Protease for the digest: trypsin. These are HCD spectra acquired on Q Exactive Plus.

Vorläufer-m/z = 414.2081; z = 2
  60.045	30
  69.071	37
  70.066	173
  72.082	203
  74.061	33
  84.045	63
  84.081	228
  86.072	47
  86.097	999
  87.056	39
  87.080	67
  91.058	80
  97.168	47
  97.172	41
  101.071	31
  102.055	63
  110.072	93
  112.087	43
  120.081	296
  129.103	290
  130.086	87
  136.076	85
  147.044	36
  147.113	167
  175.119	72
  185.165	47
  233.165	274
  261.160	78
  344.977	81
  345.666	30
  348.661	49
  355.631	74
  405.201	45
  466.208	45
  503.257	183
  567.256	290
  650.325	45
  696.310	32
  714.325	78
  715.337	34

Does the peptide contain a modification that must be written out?
Yes. To be listed: oxidation on M6.

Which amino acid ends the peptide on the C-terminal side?
R, that is, arginine.

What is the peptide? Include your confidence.
IFTGSM[Oxidation]R (prob. 95%)

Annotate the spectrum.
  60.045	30 immonium S
  69.071	37 ?
  70.066	173 ?
  72.082	203 ?
  74.061	33 immonium T
  84.045	63 ?
  84.081	228 ?
  86.072	47 ?
  86.097	999 immonium L/I
  87.056	39 ?
  87.080	67 ?
  91.058	80 ?
  97.168	47 ?
  97.172	41 ?
  101.071	31 ?
  102.055	63 ?
  110.072	93 ?
  112.087	43 immonium R-NH3
  120.081	296 immonium F
  129.103	290 ?
  130.086	87 ?
  136.076	85 ?
  147.044	36 ?
  147.113	167 ?
  175.119	72 y1+
  185.165	47 ?
  233.165	274 a2+
  261.160	78 b2+
  344.977	81 ?
  345.666	30 ?
  348.661	49 y6-H2O++
  355.631	74 ?
  405.201	45 parent-H2O++
  466.208	45 y4+
  503.257	183 y5-CH4SO+
  567.256	290 y5+
  650.325	45 y6-CH4SO+
  696.310	32 y6-H2O+
  714.325	78 y6+
  715.337	34 ?